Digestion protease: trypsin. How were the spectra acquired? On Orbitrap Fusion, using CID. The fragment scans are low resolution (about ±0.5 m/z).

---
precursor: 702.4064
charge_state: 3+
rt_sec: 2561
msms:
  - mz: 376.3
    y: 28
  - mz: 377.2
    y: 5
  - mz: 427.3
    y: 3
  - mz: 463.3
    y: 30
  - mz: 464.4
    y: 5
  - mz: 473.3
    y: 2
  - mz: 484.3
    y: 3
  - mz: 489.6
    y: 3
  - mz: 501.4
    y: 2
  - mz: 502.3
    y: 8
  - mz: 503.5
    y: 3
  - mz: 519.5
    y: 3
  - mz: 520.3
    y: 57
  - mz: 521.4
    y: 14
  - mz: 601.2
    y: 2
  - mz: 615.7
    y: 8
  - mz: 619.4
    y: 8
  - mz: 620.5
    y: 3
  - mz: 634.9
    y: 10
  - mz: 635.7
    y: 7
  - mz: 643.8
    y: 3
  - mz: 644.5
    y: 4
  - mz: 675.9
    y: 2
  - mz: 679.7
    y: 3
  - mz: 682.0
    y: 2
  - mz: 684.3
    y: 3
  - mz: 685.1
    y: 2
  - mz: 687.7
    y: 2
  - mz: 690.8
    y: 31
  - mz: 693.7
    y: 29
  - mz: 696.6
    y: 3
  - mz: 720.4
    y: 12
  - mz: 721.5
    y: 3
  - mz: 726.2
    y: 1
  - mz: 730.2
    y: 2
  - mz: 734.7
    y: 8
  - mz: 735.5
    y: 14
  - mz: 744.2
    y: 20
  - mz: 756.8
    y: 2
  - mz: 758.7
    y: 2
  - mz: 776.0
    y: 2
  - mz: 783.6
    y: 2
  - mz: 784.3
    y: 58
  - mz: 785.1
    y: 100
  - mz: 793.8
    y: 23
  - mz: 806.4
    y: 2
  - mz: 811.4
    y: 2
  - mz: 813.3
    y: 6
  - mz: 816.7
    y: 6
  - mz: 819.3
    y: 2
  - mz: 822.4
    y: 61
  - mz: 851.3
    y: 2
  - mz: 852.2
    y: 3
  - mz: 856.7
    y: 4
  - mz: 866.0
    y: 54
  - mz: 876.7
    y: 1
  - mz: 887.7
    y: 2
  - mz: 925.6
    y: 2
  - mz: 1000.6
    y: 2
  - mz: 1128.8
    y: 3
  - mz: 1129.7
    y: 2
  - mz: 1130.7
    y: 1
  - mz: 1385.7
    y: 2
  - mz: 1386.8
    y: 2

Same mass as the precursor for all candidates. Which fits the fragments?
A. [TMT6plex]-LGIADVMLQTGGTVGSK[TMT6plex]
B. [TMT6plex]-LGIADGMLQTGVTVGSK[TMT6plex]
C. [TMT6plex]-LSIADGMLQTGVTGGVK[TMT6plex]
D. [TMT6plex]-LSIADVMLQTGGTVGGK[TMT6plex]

Answer: B, [TMT6plex]-LGIADGMLQTGVTVGSK[TMT6plex]. How many b and y ions does each candidate match? 6 for A, 14 for B, 2 for C and 2 for D.

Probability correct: 99%
Peak identities: [(376.3, "y1"), (377.2, "y1 13C"), (463.3, "y2"), (464.4, "y2 13C"), (502.3, "y3-H2O"), (503.5, "y3-H2O 13C"), (520.3, "y3"), (521.4, "y3 13C"), (619.4, "y4"), (620.5, "y4 13C"), (634.9, "b11-H2O^2"), (643.8, "b11^2"), (684.3, "b12-H2O^2"), (693.7, "b12^2"), (720.4, "y5"), (721.5, "y5 13C"), (734.7, "b13-H2O^2"), (744.2, "b13^2"), (784.3, "b14-H2O^2"), (793.8, "b14^2"), (822.4, "b15^2"), (1000.6, "b8"), (1128.8, "b9"), (1129.7, "b9 13C"), (1385.7, "b12"), (1386.8, "b12 13C")]